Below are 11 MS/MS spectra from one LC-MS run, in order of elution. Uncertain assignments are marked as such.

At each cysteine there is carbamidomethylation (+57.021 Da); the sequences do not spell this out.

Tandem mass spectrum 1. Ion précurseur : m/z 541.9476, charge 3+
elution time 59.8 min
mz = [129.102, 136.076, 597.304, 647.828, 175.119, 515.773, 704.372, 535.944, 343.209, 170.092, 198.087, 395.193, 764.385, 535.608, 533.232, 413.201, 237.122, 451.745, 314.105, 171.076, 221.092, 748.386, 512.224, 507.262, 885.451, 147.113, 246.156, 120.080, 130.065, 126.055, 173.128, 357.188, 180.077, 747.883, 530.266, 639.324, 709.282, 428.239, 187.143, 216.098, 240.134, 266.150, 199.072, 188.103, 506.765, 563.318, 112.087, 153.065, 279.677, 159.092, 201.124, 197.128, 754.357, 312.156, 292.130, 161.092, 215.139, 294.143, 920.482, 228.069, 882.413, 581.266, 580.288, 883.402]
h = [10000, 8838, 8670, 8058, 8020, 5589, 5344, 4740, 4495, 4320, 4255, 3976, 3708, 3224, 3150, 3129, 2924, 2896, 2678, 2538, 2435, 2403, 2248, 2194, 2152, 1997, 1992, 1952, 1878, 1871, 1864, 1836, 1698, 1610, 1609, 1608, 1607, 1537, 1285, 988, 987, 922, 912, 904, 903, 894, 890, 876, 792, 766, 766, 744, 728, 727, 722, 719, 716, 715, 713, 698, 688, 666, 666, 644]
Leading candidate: QSLTYQSQELNRR with an M+1 precursor 99%
Modifications: none
Elemental formula: C67H111N23O24
Intensity explained: 54%
Marked peaks:
y1: 175.12
y4^2: 279.68
y7^2: 451.75
y8^2: 515.77
y9^2: 597.30
y10^2: 647.83
y11^2: 704.37
y12^2: 747.88
b2: 216.10
y3-NH3: 428.24
y7-NH3: 885.45
y8-H2O^2: 506.77
y8-NH3^2: 507.26
b2-H2O: 198.09
b2-NH3: 199.07
b3-NH3: 312.16
b4-NH3: 413.20
a2: 188.10
prec-H2O^3: 535.61
int. SL-CO: 173.13
int. LT-CO: 187.14
int. LT-H2O: 197.13
int. SL: 201.12
int. LT: 215.14
int. YQ: 292.13
imm(R-NH3): 112.09
imm(Y): 136.08
prec-H2O^3 M+1: 535.94
y12^2 M+1: 748.39

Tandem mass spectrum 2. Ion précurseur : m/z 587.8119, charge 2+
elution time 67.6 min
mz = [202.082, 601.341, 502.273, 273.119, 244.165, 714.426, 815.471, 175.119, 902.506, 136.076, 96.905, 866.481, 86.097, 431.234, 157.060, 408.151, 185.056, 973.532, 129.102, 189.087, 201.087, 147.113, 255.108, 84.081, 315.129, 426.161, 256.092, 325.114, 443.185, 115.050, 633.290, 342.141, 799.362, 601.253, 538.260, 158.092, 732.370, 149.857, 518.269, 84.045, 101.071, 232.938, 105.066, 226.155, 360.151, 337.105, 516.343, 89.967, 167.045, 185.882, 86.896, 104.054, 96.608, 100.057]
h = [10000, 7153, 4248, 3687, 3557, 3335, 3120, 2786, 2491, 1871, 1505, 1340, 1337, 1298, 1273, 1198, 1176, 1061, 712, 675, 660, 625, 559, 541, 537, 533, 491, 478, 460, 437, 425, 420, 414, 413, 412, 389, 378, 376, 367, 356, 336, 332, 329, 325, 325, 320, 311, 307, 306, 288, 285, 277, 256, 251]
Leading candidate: SNASTIVANAAR 99%
Modifications: none
Elemental formula: C47H83N17O18
Intensity explained: 65%
Marked peaks:
y1: 175.12
y4: 431.23
y5: 502.27
y6: 601.34
y7: 714.43
y8: 815.47
y9: 902.51
b2: 202.08
b3: 273.12
b4: 360.15
y1-NH3: 158.09
b2-NH3: 185.06
b3-H2O: 255.11
b3-NH3: 256.09
b4-H2O: 342.14
b5-H2O: 443.19
int. ST: 189.09
imm(L/I): 86.10

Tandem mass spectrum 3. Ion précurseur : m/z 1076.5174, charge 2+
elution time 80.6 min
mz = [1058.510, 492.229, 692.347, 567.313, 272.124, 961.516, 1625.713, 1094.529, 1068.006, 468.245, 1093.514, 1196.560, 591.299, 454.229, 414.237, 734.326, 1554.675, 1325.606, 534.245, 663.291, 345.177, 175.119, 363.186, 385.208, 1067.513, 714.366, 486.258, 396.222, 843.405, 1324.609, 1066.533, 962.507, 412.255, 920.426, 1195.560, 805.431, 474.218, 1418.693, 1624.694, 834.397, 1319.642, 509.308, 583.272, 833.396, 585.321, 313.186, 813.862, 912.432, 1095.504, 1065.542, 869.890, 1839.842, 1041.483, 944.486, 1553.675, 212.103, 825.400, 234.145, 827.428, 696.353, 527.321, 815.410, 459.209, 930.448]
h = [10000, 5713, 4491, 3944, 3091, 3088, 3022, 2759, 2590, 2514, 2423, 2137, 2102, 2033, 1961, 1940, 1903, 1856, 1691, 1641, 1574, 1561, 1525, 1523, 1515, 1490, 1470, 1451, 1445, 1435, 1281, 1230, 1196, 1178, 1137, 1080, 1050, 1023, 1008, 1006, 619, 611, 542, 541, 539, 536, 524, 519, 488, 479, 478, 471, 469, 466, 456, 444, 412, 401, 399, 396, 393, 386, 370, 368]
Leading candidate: ALQTLAN(+0.98)DEHPQVAECAQR 90%
Modifications: deamidation on N7
Elemental formula: C88H142N28O33S
Intensity explained: 44%
Marked peaks:
y1: 175.12
y4: 534.25
y5: 663.29
y6: 734.33
y7: 833.40
y9: 1058.51
y10: 1195.56
y11: 1324.61
y13: 1554.68
y14: 1625.71
y15^2: 869.89
y16: 1839.84
y16^2: 920.43
b3: 313.19
b4: 414.24
b5: 527.32
b10: 1094.53
b12: 1319.64
b13: 1418.69
y9-NH3: 1041.48
b4-H2O: 396.22
b5-H2O: 509.31
b7-NH3: 696.35
prec-H2O^2: 1067.51
prec-NH3^2: 1068.01
y11 M+1: 1325.61

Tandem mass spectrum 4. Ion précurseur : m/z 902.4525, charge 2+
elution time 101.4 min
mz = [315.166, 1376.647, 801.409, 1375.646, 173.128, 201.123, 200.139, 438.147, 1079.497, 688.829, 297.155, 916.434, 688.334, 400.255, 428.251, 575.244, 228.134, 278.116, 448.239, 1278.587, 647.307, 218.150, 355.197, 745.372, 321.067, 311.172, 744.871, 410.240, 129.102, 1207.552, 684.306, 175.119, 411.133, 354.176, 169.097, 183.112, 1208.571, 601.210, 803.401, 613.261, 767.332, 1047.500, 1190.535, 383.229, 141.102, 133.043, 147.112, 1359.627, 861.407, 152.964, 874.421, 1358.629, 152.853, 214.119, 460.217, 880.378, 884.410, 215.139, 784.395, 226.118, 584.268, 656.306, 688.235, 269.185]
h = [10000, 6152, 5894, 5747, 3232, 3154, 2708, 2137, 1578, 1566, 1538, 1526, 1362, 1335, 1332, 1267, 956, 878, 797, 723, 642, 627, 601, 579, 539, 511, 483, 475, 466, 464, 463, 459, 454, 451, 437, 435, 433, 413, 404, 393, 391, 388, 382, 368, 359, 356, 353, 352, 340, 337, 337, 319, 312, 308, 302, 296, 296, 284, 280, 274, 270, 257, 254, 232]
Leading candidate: TVNLPAQYDPQQTEAK with an M+1 precursor 99%
Modifications: none
Elemental formula: C78H123N21O28
Intensity explained: 78%
Marked peaks:
y1: 147.11
y2: 218.15
y4: 448.24
y7: 801.41
y8: 916.43
y9: 1079.50
y10: 1207.55
y11: 1278.59
y12: 1375.65
y13^2: 744.87
b2: 201.12
b3: 315.17
b4: 428.25
y1-H2O: 129.10
y2-H2O: 200.14
y10-NH3: 1190.54
y12-NH3: 1358.63
b2-H2O: 183.11
b3-H2O: 297.16
b4-H2O: 410.24
a2: 173.13
a4: 400.26
int. PA-CO: 141.10
int. PA: 169.10
int. VN: 214.12
int. PQ: 226.12
int. NL: 228.13
int. PQQ: 354.18
int. PAQY: 460.22
int. PAQYD: 575.24
int. PQQTE: 584.27
y13^2 M+1: 745.37
y12-NH3 M+1: 1359.63
y12 M+1: 1376.65

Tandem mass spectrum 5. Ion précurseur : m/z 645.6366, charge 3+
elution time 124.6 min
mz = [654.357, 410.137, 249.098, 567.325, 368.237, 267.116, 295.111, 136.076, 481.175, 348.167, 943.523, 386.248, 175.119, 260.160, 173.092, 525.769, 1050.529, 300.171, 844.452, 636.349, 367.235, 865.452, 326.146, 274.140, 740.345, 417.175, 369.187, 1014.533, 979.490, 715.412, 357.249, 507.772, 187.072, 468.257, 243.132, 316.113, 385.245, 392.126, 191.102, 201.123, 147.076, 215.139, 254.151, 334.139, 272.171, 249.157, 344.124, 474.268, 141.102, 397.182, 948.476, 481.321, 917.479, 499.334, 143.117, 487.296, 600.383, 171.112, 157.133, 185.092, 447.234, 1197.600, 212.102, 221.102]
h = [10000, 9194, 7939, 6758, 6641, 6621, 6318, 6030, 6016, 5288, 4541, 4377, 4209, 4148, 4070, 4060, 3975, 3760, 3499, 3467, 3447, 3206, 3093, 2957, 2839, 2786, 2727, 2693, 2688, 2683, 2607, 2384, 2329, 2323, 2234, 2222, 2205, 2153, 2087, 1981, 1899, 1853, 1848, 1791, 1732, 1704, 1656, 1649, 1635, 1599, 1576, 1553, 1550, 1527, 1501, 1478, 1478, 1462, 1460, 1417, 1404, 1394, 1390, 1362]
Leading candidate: RPDVVSPGGNAFGEEMTAT 99%
Modifications: none
Elemental formula: C81H127N23O30S
Intensity explained: 30%
Marked peaks:
y2: 191.10
b3: 369.19
b4: 468.26
b5: 567.33
b6: 654.36
b9: 865.45
b10: 979.49
b11: 1050.53
b11^2: 525.77
b12: 1197.60
y2-H2O: 173.09
y3-H2O: 274.14
b6-H2O: 636.35
int. PGG: 212.10
int. GEE: 316.11
int. PGGN: 326.15
int. FGE: 334.14
int. PGGNA: 397.18

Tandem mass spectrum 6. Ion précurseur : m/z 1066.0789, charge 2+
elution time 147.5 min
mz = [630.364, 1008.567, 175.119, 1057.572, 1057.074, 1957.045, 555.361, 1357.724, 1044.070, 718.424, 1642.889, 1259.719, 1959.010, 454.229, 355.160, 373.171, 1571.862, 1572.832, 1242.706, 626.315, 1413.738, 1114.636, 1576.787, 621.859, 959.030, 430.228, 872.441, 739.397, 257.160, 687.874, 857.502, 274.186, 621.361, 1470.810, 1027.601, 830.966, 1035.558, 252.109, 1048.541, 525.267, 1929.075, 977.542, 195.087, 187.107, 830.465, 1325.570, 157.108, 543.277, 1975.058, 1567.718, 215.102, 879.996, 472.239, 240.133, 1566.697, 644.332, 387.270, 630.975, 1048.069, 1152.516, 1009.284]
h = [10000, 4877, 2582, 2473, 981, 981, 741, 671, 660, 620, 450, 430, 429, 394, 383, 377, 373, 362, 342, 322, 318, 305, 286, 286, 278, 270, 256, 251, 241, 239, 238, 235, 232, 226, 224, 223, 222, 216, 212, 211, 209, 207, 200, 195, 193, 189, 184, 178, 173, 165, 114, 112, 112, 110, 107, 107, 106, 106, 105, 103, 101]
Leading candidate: unknown

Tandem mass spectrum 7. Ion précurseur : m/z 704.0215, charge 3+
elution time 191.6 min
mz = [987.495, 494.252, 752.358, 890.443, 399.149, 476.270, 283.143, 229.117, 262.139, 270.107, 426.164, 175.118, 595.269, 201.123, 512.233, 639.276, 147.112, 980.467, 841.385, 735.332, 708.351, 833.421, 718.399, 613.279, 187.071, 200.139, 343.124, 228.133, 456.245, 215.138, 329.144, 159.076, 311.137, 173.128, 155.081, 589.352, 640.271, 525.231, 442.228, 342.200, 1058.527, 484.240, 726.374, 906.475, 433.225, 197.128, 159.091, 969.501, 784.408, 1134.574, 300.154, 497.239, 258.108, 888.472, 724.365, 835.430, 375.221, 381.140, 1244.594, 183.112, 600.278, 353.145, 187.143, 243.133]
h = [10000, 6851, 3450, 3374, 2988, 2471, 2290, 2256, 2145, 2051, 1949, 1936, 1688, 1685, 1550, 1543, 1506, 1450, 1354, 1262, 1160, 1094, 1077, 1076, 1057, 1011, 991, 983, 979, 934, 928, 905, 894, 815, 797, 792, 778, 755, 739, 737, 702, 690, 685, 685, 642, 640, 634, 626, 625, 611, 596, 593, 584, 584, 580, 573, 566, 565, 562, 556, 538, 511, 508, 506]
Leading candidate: FYDVNLLDAAPGDEITIDK with an M+1 precursor 99%
Modifications: none
Elemental formula: C95H145N21O33
Intensity explained: 80%
Marked peaks:
y1: 147.11
y2: 262.14
y3: 375.22
y4: 476.27
y5: 589.35
y6: 718.40
y7: 833.42
y8: 890.44
y9: 987.50
y9^2: 494.25
y10: 1058.53
y12: 1244.59
b2: 311.14
b3: 426.16
b4: 525.23
b5: 639.28
b6: 752.36
b8: 980.47
b6-NH3: 735.33
a2: 283.14
a4: 497.24
a6: 724.37
int. PG: 155.08
int. DA-CO: 159.08
int. DA: 187.07
int. IT-CO: 187.14
int. IT-H2O: 197.13
int. NL-CO: 200.14
int. LD-CO: 201.12
int. IT: 215.14
int. NL: 228.13
int. LD: 229.12
int. EI: 243.13
int. DAA: 258.11
int. PGD: 270.11
int. LDA: 300.15
int. DVN: 329.14
int. LLD: 342.20
int. PGDE: 399.15
int. DVNL: 442.23
int. NLLD: 456.25
int. PGDEI: 512.23
int. PGDEIT: 613.28

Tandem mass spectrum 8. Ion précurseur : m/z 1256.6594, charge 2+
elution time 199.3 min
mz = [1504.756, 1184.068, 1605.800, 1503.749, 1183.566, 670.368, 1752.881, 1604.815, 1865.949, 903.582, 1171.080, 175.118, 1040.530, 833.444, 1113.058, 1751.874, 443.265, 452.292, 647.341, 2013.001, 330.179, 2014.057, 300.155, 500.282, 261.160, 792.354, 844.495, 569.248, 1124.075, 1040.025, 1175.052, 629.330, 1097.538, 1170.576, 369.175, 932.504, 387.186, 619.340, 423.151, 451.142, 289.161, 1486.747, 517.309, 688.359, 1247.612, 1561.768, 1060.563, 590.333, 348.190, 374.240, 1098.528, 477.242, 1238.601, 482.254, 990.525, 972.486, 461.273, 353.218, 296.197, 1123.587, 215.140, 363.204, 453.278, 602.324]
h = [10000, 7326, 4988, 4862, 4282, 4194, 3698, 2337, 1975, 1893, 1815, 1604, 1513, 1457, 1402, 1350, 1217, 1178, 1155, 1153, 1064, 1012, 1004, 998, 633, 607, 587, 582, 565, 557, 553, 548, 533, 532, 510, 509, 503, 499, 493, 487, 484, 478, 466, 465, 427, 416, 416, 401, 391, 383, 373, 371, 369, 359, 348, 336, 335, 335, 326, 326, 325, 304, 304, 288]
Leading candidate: IGESIFLFTPSCVQVSTQSGVVR with an M+1 precursor 90%
Modifications: only the fixed ones
Elemental formula: C111H179N29O35S
Intensity explained: 47%
Marked peaks:
y1: 175.12
y5: 517.31
y8: 833.44
y9: 932.50
y10: 1060.56
y14: 1503.75
y15: 1604.82
y16: 1751.87
y21^2: 1171.08
b3: 300.16
b4: 387.19
b6: 647.34
y5-NH3: 500.28
y14-NH3: 1486.75
b4-H2O: 369.18
b5-H2O: 482.25
b6-H2O: 629.33
b9-H2O: 990.53
b14-H2O: 1561.77
a6: 619.34
prec-NH3^2: 1247.61
int. SIF-H2O: 330.18
int. SIF: 348.19
int. IFL: 374.24
int. SIFL: 461.27
y14 M+1: 1504.76
y16 M+1: 1752.88

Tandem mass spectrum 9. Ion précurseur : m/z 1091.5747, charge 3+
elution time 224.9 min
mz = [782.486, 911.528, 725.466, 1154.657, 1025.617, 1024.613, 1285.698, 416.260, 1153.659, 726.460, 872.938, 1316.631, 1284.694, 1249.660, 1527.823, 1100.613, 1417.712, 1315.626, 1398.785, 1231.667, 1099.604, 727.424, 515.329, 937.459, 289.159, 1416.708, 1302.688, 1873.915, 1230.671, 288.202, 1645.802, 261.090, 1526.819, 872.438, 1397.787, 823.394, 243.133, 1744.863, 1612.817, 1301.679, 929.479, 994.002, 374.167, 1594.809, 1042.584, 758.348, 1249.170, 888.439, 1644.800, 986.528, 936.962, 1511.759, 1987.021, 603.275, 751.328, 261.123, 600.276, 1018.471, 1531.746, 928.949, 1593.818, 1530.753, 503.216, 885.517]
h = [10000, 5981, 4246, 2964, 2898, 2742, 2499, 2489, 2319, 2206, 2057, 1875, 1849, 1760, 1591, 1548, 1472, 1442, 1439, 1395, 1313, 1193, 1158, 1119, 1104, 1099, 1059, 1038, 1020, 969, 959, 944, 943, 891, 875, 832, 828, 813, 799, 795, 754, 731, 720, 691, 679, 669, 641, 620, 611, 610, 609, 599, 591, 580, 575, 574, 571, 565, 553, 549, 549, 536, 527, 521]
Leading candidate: VLDELRPYLMADGGN(+0.98)VELM(+15.99)DIEGPIVQLR 45%; VLDELRPYLMADGGNVELM(+15.99)DIEGPIVQLR with an M+1 precursor 40%
Marked peaks for the first candidate:
y2: 288.20
y3: 416.26
y4: 515.33
y6: 725.47
y7: 782.49
y8: 911.53
y9: 1024.61
b8: 986.53
b9: 1099.60
b10: 1230.67
b11: 1301.68
b12: 1416.71
b14: 1530.75
b15: 1645.80
b15^2: 823.39
b16: 1744.86
b16^2: 872.94
b17: 1873.92
b17^2: 937.46
b18: 1987.02
b18^2: 994.00
y13-NH3: 1511.76
b17-NH3^2: 928.95
int. EL: 243.13
int. PY: 261.12
y9 M+1: 1025.62
b9 M+1: 1100.61
b10 M+1: 1231.67
b11 M+1: 1302.69
b12 M+1: 1417.71
b14 M+1: 1531.75

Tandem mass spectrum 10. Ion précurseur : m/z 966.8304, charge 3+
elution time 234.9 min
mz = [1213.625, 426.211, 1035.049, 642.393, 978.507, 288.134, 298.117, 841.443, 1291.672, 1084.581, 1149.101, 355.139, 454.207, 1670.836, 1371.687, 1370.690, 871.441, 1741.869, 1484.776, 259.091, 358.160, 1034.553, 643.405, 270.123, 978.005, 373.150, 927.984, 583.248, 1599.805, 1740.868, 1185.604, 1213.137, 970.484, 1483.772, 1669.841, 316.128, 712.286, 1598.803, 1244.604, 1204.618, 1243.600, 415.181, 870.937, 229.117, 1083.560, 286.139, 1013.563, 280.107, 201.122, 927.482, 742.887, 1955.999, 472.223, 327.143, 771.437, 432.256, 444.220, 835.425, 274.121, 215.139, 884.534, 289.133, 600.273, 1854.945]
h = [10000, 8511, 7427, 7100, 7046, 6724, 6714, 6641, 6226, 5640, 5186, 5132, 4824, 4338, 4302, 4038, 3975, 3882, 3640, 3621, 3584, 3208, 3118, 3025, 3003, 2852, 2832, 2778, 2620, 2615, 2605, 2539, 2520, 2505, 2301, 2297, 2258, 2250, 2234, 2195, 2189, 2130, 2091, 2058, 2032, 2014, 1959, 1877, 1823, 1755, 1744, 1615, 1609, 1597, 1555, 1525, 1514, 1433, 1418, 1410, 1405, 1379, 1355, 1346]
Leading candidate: EWGVEEVITLAADLGQGDELEPIREK with an M+2 precursor 55%; EWGVEEVITLAADLGQ(+0.98)GDELEPIREK with an M+1 precursor 45%
Marked peaks for the first candidate:
y3: 432.26
y5: 642.39
y6: 771.44
y8: 1013.56
y10: 1185.60
y12: 1370.69
y13: 1483.77
y14: 1598.80
y15: 1669.84
y15^2: 835.43
y16: 1740.87
y16^2: 870.94
y17^2: 927.48
y18^2: 978.01
y19^2: 1034.55
y22^2: 1213.14
b2: 316.13
b3: 373.15
b4: 472.22
y22-NH3^2: 1204.62
b2-H2O: 298.12
b3-H2O: 355.14
b4-H2O: 454.21
b5-H2O: 583.25
b6-H2O: 712.29
a2: 288.13
int. GVE: 286.14
int. VEE: 358.16
int. GVEE: 415.18
y16^2 M+1: 871.44
y17^2 M+1: 927.98
y18^2 M+1: 978.51
y19^2 M+1: 1035.05
y12 M+1: 1371.69
y13 M+1: 1484.78
y14 M+1: 1599.81
y15 M+1: 1670.84
y16 M+1: 1741.87

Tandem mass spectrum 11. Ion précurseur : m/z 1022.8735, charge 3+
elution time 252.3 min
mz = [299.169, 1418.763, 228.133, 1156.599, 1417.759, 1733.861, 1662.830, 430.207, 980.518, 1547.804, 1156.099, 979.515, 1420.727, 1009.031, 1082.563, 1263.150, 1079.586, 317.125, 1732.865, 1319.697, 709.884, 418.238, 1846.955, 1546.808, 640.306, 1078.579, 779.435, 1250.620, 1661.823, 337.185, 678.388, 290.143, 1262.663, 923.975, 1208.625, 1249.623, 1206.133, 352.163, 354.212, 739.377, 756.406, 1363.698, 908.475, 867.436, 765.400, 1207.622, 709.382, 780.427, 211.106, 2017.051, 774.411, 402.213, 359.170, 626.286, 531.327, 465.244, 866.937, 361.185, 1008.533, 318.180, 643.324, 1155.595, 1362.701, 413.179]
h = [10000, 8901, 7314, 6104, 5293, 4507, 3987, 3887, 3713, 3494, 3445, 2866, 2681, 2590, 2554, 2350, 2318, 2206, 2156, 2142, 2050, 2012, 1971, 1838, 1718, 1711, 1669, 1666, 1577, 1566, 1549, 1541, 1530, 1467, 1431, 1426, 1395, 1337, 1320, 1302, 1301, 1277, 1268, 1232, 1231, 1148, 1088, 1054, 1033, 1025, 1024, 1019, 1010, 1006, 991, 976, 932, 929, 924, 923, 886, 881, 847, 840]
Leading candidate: INAMLNVFFGLLADEPLEVAETFIKDR with an M+1 precursor 99%
Modifications: none
Elemental formula: C141H221N33O41S
Intensity explained: 78%
Marked peaks:
y2: 290.14
y3: 418.24
y4: 531.33
y5: 678.39
y6: 779.44
y7: 908.48
y8: 979.52
y9: 1078.58
y10: 1207.62
y12: 1417.76
y12^2: 709.38
y13: 1546.81
y14: 1661.82
y15: 1732.87
y15^2: 866.94
y18^2: 1008.53
y20^2: 1155.60
b2: 228.13
b3: 299.17
b4: 430.21
b7: 756.41
b2-NH3: 211.11
b4-NH3: 413.18
b6-NH3: 640.31
b7-NH3: 739.38
a4: 402.21
int. NAM: 317.13
int. FGL: 318.18
int. FFG: 352.16
int. MLN: 359.17
int. NVF: 361.19
int. FFGL: 465.24
y12^2 M+1: 709.88
y15^2 M+1: 867.44
y8 M+1: 980.52
y18^2 M+1: 1009.03
y9 M+1: 1079.59
y20^2 M+1: 1156.10
y20^2 M+2: 1156.60
y10 M+1: 1208.63
y12 M+1: 1418.76
y13 M+1: 1547.80
y14 M+1: 1662.83
y15 M+1: 1733.86

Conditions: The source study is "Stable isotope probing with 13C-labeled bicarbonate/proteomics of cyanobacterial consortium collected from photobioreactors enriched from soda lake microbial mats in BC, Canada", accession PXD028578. Cell pellets lysed in SDT buffer with bead beating and heating; FASP tryptic digestion; nanoLC on 50 cm PepMap C18 column, 260 min gradient, Q Exactive Plus Orbitrap; 13C/12C of peptides by Calis-p. The enzyme used for digestion was trypsin. How were the ions fragmented? By HCD.